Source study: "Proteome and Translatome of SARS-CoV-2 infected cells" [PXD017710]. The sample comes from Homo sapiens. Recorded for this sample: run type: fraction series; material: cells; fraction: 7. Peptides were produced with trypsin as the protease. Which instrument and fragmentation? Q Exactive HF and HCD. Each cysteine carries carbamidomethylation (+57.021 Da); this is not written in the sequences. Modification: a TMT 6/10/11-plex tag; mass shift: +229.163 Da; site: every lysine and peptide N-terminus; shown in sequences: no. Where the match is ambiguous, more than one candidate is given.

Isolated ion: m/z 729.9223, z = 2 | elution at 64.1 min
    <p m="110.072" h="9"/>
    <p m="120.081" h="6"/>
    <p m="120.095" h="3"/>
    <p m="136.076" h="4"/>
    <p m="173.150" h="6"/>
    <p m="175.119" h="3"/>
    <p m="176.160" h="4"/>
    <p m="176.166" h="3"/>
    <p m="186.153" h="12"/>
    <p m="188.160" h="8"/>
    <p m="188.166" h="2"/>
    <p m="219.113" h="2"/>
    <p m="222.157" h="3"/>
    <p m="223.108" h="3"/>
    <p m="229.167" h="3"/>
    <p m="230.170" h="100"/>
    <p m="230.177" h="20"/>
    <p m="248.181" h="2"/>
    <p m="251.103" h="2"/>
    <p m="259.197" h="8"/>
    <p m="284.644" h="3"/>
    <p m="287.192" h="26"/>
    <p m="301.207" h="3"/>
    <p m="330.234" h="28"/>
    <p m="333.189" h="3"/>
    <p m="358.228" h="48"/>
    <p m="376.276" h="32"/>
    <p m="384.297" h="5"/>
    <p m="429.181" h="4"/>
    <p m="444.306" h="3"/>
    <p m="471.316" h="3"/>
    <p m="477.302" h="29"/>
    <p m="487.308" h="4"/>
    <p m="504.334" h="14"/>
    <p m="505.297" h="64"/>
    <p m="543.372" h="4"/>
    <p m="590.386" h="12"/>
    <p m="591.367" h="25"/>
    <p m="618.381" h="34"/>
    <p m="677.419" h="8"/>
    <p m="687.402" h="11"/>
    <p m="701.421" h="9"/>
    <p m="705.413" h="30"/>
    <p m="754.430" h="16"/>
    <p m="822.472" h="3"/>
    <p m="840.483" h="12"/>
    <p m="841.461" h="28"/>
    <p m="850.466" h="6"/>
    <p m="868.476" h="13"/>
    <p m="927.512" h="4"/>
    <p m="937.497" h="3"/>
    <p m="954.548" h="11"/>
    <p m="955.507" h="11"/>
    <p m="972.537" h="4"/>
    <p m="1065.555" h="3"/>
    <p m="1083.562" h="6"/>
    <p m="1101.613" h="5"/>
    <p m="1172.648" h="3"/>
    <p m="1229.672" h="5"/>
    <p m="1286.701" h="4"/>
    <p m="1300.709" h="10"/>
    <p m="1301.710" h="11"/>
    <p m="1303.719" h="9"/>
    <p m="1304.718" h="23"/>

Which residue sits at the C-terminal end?
Lysine, symbol K.

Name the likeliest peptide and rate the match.
GAFLSYSQK [0.99]

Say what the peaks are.
- whole tag, 230.170
- b3, 505.297
- b2, 358.228
- b4, 618.381
- y1, 376.276
- b5, 705.413
- a3, 477.302
- a2, 330.234
- y5, 841.461
- b1, 287.192
- y3, 591.367
- y4, 754.430
- y2, 504.334
- b6, 868.476
- a6, 840.483
- a4, 590.386
- y6, 954.548
- b5-H2O, 687.402
- b7, 955.507
- a1, 259.197
- a5, 677.419
- b6-H2O, 850.466
- imm(F), 120.081
- b8, 1083.562
- y7, 1101.613
- imm(Y), 136.076
- y2-NH3, 487.308
- a7, 927.512
- y8, 1172.648
- internal SY-CO, 223.108
- b7-H2O, 937.497
- b8-H2O, 1065.555
- internal AF, 219.113
- internal SY, 251.103

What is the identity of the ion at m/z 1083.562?
Ion: b8. m/z: 1083.562. Corresponds to the first 8 residues (GAFLSYSQ), charge 1+.

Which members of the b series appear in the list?
b1, b2, b3, b4, b5, b6, b7 and b8.